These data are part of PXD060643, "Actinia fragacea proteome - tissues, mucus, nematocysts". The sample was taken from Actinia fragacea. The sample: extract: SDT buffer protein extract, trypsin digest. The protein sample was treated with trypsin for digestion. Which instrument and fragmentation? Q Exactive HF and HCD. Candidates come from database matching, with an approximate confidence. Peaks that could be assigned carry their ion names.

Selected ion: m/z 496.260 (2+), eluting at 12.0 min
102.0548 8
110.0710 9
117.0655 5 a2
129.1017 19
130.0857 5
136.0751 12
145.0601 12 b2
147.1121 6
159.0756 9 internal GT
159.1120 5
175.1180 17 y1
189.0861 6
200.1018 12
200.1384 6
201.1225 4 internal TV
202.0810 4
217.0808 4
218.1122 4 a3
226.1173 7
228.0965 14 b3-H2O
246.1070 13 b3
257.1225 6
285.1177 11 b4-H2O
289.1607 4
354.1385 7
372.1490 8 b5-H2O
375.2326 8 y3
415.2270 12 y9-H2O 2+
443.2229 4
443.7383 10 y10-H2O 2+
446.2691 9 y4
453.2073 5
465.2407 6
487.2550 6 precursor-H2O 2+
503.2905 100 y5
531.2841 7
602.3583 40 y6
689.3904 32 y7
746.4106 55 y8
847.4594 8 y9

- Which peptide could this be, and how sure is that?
  SGTGSVGATVR, very high, 99%

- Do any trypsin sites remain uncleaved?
  No missed cleavages.